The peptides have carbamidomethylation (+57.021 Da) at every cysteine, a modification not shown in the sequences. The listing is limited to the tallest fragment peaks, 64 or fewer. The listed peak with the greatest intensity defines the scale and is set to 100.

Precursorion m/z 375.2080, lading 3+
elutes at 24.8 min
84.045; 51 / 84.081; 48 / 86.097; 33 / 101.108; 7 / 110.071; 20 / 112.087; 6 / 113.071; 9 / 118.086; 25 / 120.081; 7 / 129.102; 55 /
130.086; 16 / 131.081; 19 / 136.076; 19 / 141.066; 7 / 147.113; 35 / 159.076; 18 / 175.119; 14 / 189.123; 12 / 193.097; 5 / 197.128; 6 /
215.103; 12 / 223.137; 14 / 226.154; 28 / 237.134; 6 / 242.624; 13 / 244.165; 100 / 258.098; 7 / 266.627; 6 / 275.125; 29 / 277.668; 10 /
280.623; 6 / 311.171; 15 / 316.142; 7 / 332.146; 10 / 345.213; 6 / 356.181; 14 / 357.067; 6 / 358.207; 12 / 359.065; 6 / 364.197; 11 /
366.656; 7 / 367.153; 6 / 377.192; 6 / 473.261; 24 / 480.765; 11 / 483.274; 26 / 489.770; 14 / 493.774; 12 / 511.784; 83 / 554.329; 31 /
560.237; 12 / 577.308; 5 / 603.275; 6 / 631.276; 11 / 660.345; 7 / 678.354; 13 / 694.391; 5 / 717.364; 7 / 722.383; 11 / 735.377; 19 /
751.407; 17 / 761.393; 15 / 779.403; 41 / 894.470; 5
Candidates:
1. TGYRVTTTPK (99%)
Modified residues: none; Monoisotopic mass: 1122.6033 Da; Mass error: -1.0 ppm; Bonds covered: 7 of 9; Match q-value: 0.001; Source protein: Fibronectin (FN1, P02751); Position in protein: 1661-1670; Organism: Homo sapiens; Measured neutral mass: 1122.602 Da; Cleavage: one end was not made by the enzyme
What each peak is:
84.045; 51 <?> / 84.081; 48 <imm(K-NH3)> / 86.097; 33 <?> / 101.108; 7 <imm(K)> / 110.071; 20 <?> / 112.087; 6 <imm(R-NH3)> / 113.071; 9 <?> / 118.086; 25 <?> / 120.081; 7 <?> / 129.102; 55 <y(1)-H2O+> /
130.086; 16 <y(1)-NH3+> / 131.081; 19 <a(2)+> / 136.076; 19 <imm(Y)> / 141.066; 7 <b(2)-H2O+> / 147.113; 35 <y(1)+> / 159.076; 18 <b(2)+> / 175.119; 14 <?> / 189.123; 12 <?> / 193.097; 5 <?> / 197.128; 6 <?> /
215.103; 12 <?> / 223.137; 14 <?> / 226.154; 28 <y(2)-H2O+> / 237.134; 6 <?> / 242.624; 13 <?> / 244.165; 100 <y(2)+> / 258.098; 7 <?> / 266.627; 6 <?> / 275.125; 29 <?> / 277.668; 10 <?> /
280.623; 6 <?> / 311.171; 15 <?> / 316.142; 7 <?> / 332.146; 10 <?> / 345.213; 6 <y(3)+> / 356.181; 14 <?> / 357.067; 6 <?> / 358.207; 12 <?> / 359.065; 6 <?> / 364.197; 11 <?> /
366.656; 7 <?> / 367.153; 6 <?> / 377.192; 6 <int GYR> / 473.261; 24 <?> / 480.765; 11 <?> / 483.274; 26 <y(8)++> / 489.770; 14 <?> / 493.774; 12 <?> / 511.784; 83 <y(9)++> / 554.329; 31 <?> /
560.237; 12 <?> / 577.308; 5 <b(5)+> / 603.275; 6 <?> / 631.276; 11 <?> / 660.345; 7 <b(6)-H2O+> / 678.354; 13 <b(6)+> / 694.391; 5 <?> / 717.364; 7 <?> / 722.383; 11 <?> / 735.377; 19 <?> /
751.407; 17 <a(7)+> / 761.393; 15 <b(7)-H2O+> / 779.403; 41 <b(7)+> / 894.470; 5 <?>

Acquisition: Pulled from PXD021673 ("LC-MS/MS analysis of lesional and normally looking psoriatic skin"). Sample organism: Homo sapiens. Punch biopsies homogenised in liquid nitrogen, SDC lysis with TCEP/chloroacetamide, trypsin digestion, SDB-RPS StageTip cleanup; nano-LC on C18 column (55 min gradient), Q Exactive Plus DDA with HCD, label-free MaxQuant quantification. The sample: material: healthy skin; clinical group: healthy volunteer. enzyme=trypsin. Fragmented by HCD.